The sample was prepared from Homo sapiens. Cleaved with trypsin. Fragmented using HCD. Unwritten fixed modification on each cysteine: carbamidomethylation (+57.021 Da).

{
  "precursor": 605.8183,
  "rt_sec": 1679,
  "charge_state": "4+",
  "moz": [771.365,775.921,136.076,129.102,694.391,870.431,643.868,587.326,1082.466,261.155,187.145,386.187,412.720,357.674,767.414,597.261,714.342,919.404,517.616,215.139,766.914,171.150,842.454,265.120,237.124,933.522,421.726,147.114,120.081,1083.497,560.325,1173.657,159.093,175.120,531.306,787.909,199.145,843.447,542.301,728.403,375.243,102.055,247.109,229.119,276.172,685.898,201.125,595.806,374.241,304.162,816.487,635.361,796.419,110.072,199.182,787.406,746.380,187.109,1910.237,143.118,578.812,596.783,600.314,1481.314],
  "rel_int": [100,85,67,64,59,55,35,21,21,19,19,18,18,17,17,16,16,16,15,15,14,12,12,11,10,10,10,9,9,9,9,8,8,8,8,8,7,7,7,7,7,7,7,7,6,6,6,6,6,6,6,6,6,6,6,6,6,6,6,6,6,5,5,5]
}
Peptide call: [Acetyl]-LRTEGDGVYTLNDKKQWINK
Assignment confidence: very high
Precursor mass error: -2.3 ppm; Matched intensity: 72%; Cleavages seen: 12 of 19; Measured neutral mass: 2419.244 Da
Annotated peaks: immonium E 102.055; y1-18 129.102; immonium Y 136.076; y1 147.114; immonium W 159.093; internal TL-28 187.145; internal TL 215.139; internal YT-28 237.124; internal YT-18 247.109; y2 261.155; internal YT 265.120; b6^2+ 357.674; y3 374.241; b7^2+ 386.187; y12^3+ 517.616; b4 542.301; y4 560.325; y9-17^2+ 578.812; y9^2+ 587.326; y10-17^2+ 635.361; y10^2+ 643.868; y11^2+ 694.391; b6 714.342; y12-18^2+ 766.914; y12-17^2+ 767.414; b7 771.365; y12^2+ 775.921; y6 816.487; b8 870.431; y9 1173.657